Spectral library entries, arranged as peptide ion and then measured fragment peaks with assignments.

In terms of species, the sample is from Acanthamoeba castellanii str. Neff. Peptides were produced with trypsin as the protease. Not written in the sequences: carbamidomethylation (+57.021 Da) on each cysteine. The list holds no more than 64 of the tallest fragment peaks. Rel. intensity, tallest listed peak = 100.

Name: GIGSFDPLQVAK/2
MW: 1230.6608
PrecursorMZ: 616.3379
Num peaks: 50
120.080 23 immonium F
127.159 2
129.055 6
129.102 5 y1-H2O
130.085 3 y1-NH3
132.531 2
136.084 8
143.118 100 a2
145.061 8 internal-GS
147.066 4
147.113 10 y1
165.076 16
167.080 2
171.113 21 b2
183.114 2
183.149 7 internal-PL-CO
184.049 13
190.035 3
207.114 5
210.149 9
211.146 4 internal-PL
218.151 12 y2
227.175 2
228.135 9 b3
235.142 2
251.086 11
263.102 5 internal-FD
269.154 20
274.118 6
317.220 10 y3
326.170 3 internal-DPL
331.151 3
337.213 3
339.202 33 internal-PLQ
350.135 3 internal-SFD
410.923 2
419.264 5
428.251 4 y4-NH3
438.270 14 internal-PLQV
445.278 3 y4
454.233 4 internal-DPLQ
509.310 5 internal-PLQVA
553.297 4
581.396 9
599.417 4
655.413 79 y6
655.515 4
770.439 15 y7
917.508 4 y8
1061.564 10 y10
Match confidence: 0.99